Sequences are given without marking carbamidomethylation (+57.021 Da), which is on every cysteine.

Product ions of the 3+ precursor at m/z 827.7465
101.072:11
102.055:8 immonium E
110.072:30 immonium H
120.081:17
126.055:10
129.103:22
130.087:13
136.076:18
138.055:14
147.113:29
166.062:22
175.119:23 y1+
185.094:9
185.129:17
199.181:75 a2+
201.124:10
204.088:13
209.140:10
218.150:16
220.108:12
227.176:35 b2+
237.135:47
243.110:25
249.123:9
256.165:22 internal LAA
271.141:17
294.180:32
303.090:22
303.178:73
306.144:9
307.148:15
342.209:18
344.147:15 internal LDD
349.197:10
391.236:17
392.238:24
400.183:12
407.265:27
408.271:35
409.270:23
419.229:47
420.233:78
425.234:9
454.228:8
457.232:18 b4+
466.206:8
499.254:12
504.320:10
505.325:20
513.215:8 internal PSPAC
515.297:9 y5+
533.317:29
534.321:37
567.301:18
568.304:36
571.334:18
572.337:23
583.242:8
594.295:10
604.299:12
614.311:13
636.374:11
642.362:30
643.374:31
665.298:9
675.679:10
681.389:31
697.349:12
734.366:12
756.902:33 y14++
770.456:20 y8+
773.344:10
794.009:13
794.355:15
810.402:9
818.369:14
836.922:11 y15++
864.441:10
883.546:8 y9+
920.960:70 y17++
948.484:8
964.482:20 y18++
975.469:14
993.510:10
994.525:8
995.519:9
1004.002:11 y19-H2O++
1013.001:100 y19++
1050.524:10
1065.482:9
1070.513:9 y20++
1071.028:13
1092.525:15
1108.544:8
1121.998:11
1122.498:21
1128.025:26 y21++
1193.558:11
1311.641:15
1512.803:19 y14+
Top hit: ILDDPSPACPHEEHLAALTAAPR
Probability correct: 99%
Mods: only the fixed ones
Elemental formula: C107H169N31O35S
Monoisotopic mass: 2480.2118 Da
Intensity explained: 28%
Bonds covered: 11 of 22
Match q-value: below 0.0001
Source protein: Palmitoyl thioesterase CPT1C (CPT1C, Q8TCG5)
Species: Homo sapiens
Measured neutral mass: 2480.218 Da
Order taken from the database: P7-A8, P10-H14, A16-L18, T19-P22

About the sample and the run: Species: Homo sapiens. Experimental condition: material: brain tissue; clinical group: idiopathic Parkinson's disease. The digesting enzyme was trypsin. MS instrument: Q Exactive HF | fragmentation: HCD.